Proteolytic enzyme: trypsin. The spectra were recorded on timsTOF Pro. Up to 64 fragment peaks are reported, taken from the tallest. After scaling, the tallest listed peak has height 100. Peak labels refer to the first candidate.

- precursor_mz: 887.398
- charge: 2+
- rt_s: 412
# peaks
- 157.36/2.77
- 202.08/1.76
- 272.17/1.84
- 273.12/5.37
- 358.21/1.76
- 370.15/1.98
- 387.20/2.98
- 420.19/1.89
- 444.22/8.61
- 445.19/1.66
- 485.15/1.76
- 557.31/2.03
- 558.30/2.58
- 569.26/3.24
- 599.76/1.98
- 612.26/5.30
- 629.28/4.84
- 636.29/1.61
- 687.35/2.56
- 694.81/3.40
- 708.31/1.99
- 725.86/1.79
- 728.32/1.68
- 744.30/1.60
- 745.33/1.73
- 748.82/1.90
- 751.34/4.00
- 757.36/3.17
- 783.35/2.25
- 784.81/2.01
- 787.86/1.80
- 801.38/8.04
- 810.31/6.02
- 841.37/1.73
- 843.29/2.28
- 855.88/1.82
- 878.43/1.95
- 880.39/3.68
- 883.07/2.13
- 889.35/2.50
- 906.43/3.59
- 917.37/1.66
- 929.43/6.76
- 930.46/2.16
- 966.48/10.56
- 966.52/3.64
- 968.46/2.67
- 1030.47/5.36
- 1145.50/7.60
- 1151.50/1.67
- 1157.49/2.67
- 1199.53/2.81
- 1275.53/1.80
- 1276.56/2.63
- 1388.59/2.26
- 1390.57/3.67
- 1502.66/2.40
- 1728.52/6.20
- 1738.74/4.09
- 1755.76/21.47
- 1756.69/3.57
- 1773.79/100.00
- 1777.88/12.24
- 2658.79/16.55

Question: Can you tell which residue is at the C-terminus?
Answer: Arginine, symbol R.

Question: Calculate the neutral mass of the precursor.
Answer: From (m/z − 1.00728) × 2 we get 1772.781 Da.

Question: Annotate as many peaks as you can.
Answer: y2 272.17; y3 387.20; y4 444.22; y5 557.31; y7 801.38; y8 929.43; y9 1030.47; y10 1145.50; y12 1388.59; y12²⁺ 694.81; y13²⁺ 751.34; b2 202.08; b3 273.12; b6 629.28; b7 744.30; y7-H2O 783.35; b6-NH3 612.26

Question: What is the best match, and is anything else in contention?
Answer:
1. SNALNEDTQDELGDPR 99%